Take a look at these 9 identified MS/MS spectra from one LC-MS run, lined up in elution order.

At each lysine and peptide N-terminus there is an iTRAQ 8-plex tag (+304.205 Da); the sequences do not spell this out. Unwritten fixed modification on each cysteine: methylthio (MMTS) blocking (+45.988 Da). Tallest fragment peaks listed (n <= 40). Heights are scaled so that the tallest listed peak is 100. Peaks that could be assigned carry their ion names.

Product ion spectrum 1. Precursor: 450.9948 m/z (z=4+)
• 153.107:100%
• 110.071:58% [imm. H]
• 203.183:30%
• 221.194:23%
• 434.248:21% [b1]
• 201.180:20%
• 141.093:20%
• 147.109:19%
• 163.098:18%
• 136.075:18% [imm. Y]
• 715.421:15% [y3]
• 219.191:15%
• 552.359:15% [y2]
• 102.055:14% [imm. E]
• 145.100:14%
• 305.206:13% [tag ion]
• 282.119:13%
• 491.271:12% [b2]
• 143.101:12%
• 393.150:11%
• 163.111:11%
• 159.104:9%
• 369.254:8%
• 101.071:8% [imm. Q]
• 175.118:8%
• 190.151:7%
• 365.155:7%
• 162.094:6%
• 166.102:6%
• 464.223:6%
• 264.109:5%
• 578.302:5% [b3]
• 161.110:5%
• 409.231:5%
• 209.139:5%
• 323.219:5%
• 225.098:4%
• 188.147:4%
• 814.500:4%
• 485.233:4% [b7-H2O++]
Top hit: EGSQGSHVYTK (very high, 99%)
Share of listed intensity explained: 31% | Cleavages seen: 5 of 10 | Species: Bos taurus

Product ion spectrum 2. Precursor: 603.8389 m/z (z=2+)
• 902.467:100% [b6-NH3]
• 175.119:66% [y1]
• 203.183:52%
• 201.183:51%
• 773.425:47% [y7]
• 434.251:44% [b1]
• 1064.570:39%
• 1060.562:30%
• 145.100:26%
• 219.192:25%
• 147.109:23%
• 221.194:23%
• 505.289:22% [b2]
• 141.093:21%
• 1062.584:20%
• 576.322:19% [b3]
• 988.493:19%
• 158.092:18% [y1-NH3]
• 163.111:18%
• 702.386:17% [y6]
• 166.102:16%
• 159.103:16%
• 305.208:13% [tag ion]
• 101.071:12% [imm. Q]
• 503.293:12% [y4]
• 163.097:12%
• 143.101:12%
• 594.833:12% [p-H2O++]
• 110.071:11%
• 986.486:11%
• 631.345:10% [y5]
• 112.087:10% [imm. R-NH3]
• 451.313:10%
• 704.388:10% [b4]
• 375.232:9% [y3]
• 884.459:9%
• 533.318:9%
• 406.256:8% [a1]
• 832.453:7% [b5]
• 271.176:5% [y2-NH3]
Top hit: EAAQQSLR (very high, 99%)
Share of listed intensity explained: 49% | Cleavages seen: 6 of 7

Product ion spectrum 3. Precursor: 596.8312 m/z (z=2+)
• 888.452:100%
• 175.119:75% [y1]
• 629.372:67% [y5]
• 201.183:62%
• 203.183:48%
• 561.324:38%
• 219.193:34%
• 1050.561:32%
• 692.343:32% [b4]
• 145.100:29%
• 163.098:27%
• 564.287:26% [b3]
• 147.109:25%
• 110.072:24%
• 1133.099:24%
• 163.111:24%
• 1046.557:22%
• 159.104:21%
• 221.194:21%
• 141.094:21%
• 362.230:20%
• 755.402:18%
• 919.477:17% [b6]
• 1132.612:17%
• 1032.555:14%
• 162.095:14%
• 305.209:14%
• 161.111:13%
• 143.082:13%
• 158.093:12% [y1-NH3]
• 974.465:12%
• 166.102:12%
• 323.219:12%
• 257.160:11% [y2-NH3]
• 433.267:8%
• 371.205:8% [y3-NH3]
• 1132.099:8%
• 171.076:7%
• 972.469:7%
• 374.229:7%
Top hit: SGDQINVR (high, 95%)
Share of listed intensity explained: 25% | Cleavages seen: 4 of 7 | Species: Trichinella pseudospiralis

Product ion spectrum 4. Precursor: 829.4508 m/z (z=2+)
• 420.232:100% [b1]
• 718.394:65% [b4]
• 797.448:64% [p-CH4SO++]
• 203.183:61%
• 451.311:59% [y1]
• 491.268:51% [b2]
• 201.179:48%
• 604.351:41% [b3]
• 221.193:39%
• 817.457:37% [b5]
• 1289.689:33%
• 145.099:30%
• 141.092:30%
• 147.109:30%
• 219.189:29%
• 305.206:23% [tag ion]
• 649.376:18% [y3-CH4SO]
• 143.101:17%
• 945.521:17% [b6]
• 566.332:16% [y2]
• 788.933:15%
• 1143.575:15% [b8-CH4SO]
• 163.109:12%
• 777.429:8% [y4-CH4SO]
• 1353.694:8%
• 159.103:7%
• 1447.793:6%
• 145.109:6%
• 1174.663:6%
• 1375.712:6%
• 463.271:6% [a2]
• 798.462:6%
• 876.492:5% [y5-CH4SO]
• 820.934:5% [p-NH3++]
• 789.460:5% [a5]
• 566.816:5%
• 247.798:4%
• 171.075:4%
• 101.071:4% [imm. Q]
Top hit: DALNVQM[Oxidation]DK (very high, 99%)
Share of listed intensity explained: 57% | Cleavages seen: 8 of 8

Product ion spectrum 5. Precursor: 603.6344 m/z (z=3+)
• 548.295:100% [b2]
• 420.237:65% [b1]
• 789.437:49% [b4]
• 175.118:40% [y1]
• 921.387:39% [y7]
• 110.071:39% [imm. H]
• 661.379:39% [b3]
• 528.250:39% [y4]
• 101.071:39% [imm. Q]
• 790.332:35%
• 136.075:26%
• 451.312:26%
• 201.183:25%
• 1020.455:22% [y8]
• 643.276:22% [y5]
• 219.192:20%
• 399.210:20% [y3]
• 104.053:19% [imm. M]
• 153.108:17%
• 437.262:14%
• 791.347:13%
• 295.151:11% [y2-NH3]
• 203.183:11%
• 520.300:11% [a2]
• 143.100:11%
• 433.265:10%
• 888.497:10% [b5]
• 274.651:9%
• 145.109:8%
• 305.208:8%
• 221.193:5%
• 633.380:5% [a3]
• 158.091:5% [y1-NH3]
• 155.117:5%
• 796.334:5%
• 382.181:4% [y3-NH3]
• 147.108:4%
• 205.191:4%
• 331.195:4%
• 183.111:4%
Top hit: DQLQVMFDESHR (very high, 99%)
Share of listed intensity explained: 69% | Cleavages seen: 9 of 11

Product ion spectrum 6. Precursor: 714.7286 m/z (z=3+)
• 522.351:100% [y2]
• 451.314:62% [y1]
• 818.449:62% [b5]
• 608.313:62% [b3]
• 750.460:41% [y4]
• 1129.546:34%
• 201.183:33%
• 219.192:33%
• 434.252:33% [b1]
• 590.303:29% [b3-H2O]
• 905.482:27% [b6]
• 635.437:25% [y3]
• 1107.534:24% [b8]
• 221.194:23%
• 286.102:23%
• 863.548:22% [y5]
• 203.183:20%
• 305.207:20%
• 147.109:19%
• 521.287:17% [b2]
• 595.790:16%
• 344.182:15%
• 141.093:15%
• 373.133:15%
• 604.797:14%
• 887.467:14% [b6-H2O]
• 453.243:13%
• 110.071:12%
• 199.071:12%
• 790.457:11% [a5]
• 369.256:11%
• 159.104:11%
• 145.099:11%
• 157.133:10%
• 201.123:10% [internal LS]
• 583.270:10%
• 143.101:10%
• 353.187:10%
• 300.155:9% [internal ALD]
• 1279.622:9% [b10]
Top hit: ESSPLSSDTALDIAK (very high, 99%)
Share of listed intensity explained: 59% | Cleavages seen: 11 of 14

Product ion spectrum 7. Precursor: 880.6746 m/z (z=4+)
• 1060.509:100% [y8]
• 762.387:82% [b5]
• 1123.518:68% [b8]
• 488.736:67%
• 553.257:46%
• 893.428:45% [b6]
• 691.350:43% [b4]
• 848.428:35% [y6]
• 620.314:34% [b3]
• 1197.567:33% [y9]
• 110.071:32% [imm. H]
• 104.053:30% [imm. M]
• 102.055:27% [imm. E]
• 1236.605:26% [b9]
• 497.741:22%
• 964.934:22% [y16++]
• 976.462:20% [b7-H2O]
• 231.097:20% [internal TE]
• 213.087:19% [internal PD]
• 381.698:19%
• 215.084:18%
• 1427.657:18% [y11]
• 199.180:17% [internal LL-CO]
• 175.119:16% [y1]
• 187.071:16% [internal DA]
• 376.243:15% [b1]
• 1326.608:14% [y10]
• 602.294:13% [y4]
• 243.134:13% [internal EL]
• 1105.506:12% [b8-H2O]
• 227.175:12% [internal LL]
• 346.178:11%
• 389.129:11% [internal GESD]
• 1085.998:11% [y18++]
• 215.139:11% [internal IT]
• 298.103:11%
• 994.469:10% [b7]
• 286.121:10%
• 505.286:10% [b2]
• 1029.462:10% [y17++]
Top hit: AEDAAMTELLLEGESDITEHPDFVYYTR (very high, 99%)
Share of listed intensity explained: 80% | Cleavages seen: 19 of 27

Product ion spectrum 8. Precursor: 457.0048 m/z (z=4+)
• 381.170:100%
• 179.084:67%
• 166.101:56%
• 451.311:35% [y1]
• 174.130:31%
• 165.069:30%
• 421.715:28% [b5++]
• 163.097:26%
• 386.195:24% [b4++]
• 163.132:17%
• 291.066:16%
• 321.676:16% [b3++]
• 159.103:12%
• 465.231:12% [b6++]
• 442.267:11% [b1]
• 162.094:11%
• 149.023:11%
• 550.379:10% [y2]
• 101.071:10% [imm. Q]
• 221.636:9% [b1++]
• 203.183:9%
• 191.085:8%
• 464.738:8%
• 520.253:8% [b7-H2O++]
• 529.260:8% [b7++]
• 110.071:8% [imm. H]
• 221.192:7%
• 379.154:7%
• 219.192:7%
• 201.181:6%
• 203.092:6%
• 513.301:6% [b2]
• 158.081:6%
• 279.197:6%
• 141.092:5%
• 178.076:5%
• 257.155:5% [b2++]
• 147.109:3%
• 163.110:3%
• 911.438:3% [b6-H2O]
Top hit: HAEEASQAFVK (very high, 99%)
Share of listed intensity explained: 29% | Cleavages seen: 9 of 10

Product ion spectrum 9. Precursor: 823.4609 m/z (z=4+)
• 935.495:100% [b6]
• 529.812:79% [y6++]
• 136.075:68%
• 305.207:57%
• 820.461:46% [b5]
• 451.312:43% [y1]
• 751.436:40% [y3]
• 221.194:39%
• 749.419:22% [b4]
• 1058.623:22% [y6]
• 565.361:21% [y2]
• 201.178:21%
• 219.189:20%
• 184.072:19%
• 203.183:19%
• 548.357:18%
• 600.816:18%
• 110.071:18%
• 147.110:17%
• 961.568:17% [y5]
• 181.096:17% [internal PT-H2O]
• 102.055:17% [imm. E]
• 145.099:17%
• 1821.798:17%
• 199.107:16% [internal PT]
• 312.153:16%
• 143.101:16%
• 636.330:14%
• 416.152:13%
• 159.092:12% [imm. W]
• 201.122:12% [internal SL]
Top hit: TTELADLTSLIDGSLPTISPPLWNK (high, 90%)
Share of listed intensity explained: 53% | Cleavages seen: 8 of 24

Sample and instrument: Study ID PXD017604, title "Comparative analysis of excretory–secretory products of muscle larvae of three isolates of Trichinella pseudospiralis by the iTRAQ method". This sample is of Trichinella pseudospiralis origin. Sample details: material: excretory-secretory products of muscle larvae; time: muscle larva stage; isolates mixed: USA, Australia, Russia (2 channels each). The protein sample was treated with trypsin for digestion. Instrument of acquisition: Q Exactive.